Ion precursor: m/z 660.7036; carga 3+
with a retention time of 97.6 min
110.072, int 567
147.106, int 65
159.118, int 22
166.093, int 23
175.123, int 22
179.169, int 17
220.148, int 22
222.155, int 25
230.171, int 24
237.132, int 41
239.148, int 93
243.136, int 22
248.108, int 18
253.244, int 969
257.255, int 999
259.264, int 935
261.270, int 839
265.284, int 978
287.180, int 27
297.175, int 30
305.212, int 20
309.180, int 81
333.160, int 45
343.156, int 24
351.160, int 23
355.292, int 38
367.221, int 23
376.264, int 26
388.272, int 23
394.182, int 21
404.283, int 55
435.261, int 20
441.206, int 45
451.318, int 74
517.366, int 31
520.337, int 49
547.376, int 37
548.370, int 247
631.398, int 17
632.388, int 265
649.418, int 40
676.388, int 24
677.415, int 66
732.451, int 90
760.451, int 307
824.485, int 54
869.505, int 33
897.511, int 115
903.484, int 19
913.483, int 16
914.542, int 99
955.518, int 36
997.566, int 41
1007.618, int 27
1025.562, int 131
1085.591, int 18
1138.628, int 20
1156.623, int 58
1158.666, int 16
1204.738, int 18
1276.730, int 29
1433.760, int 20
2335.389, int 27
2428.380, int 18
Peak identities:
m/z 451.318: y1
m/z 548.370: y2
m/z 677.415: y3
m/z 824.485: y4
m/z 955.518: y5
m/z 404.283: b1
m/z 517.366: b2
m/z 632.388: b3
m/z 760.451: b4
m/z 897.511: b5
m/z 1025.562: b6
m/z 1156.623: b7
m/z 732.451: a4
m/z 394.182: QHQ internal
m/z 110.072: imm(H)
m/z 305.212: cleaved tag
Match: [TMTpro]-VLDQHQMFEPK[TMTpro] - 0.99
Modified residues: a TMTpro tag on the N-terminus and a TMTpro tag on K11
Elemental formula: C77[13C]14H144N18[15N]4O24S
Calculated monoisotopic mass: 1979.0796 Da
Error: +4.7 ppm
Intensity explained: 26%
Backbone bonds with an ion: 10 of 10
Peptide ends: one end was not made by the enzyme
Order taken from the database: none

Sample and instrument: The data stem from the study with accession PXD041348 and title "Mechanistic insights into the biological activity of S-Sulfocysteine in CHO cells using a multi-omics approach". The biological material was derived from Cricetulus griseus. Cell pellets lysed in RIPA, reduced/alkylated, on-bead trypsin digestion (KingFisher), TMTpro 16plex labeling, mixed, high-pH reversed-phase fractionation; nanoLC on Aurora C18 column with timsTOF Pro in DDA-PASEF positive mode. The sample: run type: fraction series; strain: CHO-K1 GS; material: cells; extract: tryptic peptides, high pH reversed-phase fraction; fraction: fraction 3. Peptides were produced with trypsin as the protease. Instrument | timsTOF Pro.